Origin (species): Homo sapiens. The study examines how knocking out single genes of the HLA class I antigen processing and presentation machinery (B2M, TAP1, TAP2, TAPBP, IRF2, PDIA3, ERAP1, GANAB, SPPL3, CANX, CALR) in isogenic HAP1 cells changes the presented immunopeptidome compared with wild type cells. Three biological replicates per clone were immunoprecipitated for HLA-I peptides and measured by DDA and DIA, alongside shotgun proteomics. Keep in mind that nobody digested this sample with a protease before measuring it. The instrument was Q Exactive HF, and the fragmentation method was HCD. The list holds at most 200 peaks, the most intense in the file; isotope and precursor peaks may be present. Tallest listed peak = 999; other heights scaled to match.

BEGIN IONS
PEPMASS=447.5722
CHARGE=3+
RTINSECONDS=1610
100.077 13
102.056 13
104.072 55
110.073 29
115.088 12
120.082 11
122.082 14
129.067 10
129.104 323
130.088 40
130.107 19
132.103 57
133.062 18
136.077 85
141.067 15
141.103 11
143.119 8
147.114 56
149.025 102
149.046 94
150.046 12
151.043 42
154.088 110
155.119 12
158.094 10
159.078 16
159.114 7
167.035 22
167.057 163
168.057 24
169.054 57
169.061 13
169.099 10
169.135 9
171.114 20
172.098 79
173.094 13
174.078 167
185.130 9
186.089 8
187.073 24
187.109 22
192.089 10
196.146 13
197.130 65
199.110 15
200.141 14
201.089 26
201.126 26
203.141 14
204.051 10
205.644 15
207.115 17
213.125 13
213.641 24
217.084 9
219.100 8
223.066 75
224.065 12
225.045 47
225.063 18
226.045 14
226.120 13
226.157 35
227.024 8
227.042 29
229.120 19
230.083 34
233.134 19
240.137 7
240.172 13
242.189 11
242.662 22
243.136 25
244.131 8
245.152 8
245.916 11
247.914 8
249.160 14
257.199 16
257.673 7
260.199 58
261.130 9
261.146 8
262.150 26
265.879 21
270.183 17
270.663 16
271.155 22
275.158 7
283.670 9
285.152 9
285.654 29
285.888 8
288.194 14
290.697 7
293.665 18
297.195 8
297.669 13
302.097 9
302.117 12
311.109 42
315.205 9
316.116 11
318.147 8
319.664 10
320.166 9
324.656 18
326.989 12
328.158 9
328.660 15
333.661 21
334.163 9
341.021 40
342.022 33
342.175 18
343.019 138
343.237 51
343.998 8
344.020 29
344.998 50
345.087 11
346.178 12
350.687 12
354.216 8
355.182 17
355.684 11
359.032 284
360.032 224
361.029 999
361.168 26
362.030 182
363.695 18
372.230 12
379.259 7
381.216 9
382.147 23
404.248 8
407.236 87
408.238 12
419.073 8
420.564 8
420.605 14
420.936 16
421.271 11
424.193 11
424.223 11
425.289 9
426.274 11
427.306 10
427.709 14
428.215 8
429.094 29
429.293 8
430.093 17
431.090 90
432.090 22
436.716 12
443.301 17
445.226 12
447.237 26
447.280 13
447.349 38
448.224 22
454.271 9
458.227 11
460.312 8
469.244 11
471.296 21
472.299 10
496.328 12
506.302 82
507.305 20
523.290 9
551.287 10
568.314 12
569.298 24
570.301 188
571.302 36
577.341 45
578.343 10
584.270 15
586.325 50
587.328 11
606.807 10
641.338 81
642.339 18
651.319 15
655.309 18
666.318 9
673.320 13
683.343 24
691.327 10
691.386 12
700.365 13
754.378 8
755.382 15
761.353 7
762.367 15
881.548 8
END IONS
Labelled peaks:
- y1+, 147.114
- y2+, 260.199
- y3+, 407.236
- y4+, 570.301
- y4++, 285.654
- y5+, 641.338
- y6+, 755.382
- y10++, 606.807
- b2+, 257.199
- b2++, 129.104
- b3+, 372.230
- b4+, 471.296
- b5+, 586.325
- b5++, 293.665
- b6+, 700.365
- b6++, 350.687
- y1-NH3+, 130.088
- y2-H2O+, 242.189
- y3-CH4SO+, 343.237
- y4-CH4SO+, 506.302
- y5-CH4SO+, 577.341
- y6-CH4SO+, 691.386
- b2-NH3+, 240.172
- b3-H2O+, 354.216
- b4-NH3+, 454.271
- b5-H2O+, 568.314
- b5-NH3+, 569.298
- b5-NH3++, 285.152
- b6-NH3+, 683.343
- b6-NH3++, 342.175
- b7-NH3+, 754.378
- a4+, 443.301
- internal AYM[Oxidation], 382.147
- internal YM[Oxidation]I, 424.193
- internal KDVD, 458.227
- immonium Y, 136.077
- y3+ isotope, 408.238
- b4+ isotope, 472.299
- y4-CH4SO+ isotope, 507.305
- y4+ isotope, 571.302
- y5-CH4SO+ isotope, 578.343
- b5+ isotope, 587.328
- y5+ isotope, 642.339
First choice: KKDVDNAYM[Oxidation]IK
Est. probability: 0.99
Could also be: none
Formula: C58H97N15O19S
Monoisotopic mass: 1339.6806 Da
Precursor error: +10.6 ppm
Bonds covered: 10 of 10
Protein match: Keratin, type II cytoskeletal 2 epidermal (KRT2, P35908)
Residues the ladder does not order: none